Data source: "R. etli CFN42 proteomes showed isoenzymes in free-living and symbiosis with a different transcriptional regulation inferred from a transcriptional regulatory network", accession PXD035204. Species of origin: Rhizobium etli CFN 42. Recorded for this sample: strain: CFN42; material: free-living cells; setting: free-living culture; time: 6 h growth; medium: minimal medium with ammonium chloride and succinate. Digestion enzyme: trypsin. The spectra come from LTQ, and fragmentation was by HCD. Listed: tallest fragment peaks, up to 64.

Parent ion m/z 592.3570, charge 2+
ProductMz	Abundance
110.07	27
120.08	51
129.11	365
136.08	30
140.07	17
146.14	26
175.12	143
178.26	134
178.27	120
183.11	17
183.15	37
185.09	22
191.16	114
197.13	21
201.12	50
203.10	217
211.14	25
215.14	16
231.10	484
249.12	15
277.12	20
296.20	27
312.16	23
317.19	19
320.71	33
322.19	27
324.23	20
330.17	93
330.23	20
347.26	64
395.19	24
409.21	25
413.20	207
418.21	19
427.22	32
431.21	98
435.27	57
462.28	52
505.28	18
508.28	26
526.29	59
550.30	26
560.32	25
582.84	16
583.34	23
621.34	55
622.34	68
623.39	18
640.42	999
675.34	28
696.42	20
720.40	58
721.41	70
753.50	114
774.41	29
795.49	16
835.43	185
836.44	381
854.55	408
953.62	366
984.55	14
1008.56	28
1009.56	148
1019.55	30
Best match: TEVTIPLIAAR
Reliability: near certain
Mods: none
Molecular formula: C53H94N14O16
Theoretical neutral mass: 1182.6972 Da
Precursor mass error: +1.9 ppm
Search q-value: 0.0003
Source protein: Probable transcriptional regulator protein, TetR family (RHE_CH00565, Q2KCQ3)
Residues: 53-63
Species: Rhizobium etli
Peaks accounted for: 175.12 y1; 183.11 VT-H2O internal; 183.15 IP-CO internal; 197.13 TI-H2O internal; 201.12 VT internal; 203.10 a2; 211.14 IP internal; 215.14 TI internal; 231.10 b2; 312.16 b3-H2O; 317.19 y3; 320.71 y6++; 324.23 IPL internal; 330.17 b3; 413.20 b4-H2O; 431.21 b4; 526.29 b5-H2O; 623.39 y6-NH3; 640.42 y6; 753.50 y7; 854.55 y8; 953.62 y9